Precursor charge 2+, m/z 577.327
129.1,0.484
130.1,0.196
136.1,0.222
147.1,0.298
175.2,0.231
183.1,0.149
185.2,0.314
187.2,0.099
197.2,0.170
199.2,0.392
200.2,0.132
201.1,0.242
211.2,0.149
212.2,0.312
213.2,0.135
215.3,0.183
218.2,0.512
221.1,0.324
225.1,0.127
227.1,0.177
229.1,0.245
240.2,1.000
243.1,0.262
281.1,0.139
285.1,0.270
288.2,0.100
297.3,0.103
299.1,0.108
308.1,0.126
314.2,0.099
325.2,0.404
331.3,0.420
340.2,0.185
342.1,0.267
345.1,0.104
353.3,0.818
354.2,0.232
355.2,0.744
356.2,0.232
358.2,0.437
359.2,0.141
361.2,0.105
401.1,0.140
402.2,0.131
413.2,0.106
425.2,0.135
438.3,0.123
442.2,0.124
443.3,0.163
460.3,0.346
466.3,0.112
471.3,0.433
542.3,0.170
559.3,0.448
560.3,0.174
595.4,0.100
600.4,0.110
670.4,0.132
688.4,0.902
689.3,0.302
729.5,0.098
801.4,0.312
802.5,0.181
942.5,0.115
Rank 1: [-17.0265]-QQLIEVEIAK
Estimated confidence: firm
PTMs: ammonia loss on the N-terminus; Molecular formula: C52H88N12O17; Monoisotopic mass: 1152.6390 Da; Explained intensity: 51%; Bond coverage: 8 of 9; Source protein: Microtubule cross-linking factor 3 (Mtcl3, Q6NZL0); Organism: Mus musculus; Measured neutral mass: 1152.639 Da
Assignments:
129.1: y1-H2O+
147.1: y1+
201.1: y2-NH3+
212.2: a2+
218.2: y2+
240.2: b2+
314.2: y3-NH3+
325.2: a3+
331.3: y3+
353.3: b3+
354.2: b3+ iso1
438.3: a4+
442.2: y4-H2O+
443.3: y4-NH3+
460.3: y4+
466.3: b4+
559.3: y5+
560.3: y5+ iso1
595.4: b5+
670.4: y6-H2O+
688.4: y6+
689.3: y6+ iso1
801.4: y7+
802.5: y7+ iso1

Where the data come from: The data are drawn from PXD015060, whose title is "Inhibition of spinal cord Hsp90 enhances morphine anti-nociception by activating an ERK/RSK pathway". The sample derives from Mus musculus. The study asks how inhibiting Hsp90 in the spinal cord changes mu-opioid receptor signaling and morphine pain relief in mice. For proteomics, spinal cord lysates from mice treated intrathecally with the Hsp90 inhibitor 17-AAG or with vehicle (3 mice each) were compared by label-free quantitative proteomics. Spinal cord lysates (100 µg) separated by 10% SDS-PAGE, Coomassie stained, each lane cut into six slices, in-gel trypsin digestion, C18 desalting; LC-MS/MS on Orbitrap Fusion Lumos. Sample conditions: material: spinal cord lysate; extract: SDS-PAGE gel slice, in-gel trypsin digest. The spectra were recorded on Orbitrap Fusion Lumos. Expect fragment mass errors of up to 0.5 m/z.